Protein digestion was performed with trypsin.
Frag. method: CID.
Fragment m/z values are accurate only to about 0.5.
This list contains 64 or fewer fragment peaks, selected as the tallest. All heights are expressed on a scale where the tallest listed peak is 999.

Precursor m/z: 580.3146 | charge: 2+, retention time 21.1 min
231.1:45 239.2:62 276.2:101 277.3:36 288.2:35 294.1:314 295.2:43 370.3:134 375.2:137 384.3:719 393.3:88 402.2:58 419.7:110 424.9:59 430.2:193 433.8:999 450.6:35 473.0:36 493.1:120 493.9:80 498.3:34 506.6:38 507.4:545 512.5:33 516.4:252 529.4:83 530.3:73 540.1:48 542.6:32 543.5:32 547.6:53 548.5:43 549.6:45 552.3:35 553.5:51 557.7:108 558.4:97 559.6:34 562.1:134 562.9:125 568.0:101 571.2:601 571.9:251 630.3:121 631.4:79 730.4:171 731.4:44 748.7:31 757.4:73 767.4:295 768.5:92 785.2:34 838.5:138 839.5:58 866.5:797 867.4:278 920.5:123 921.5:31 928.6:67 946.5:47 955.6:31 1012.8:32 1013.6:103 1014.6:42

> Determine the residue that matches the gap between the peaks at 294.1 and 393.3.
Delta = 99.2; match: valine (V) (residue mass 99.1).

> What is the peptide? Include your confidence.
GRTDVTHVFK
Assignment confidence: high, 99%

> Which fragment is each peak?
276.2 is y2-H2O, 294.1 is y2, 375.2 is y3-H2O, 384.3 is b7^2+, 393.3 is y3, 402.2 is a4, 430.2 is b4, 433.8 is b8^2+, 507.4 is b9^2+, 529.4 is b5, 530.3 is y4, 571.2 is p-H2O^2+, 630.3 is b6, 730.4 is y6, 731.4 is y6 13C, 767.4 is b7, 768.5 is b7 13C, 866.5 is b8, 867.4 is b8 13C, 946.5 is y8, 1013.6 is b9, 1014.6 is b9 13C

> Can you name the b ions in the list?
b4, b5, b6, b7, b8 and b9.

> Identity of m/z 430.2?
The peak at m/z 430.2 is b4: the first 4 residues (GRTD), charge 1+.

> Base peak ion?
m/z 433.8 = b8^2+; the first 8 residues (GRTDVTHV), charge 2+.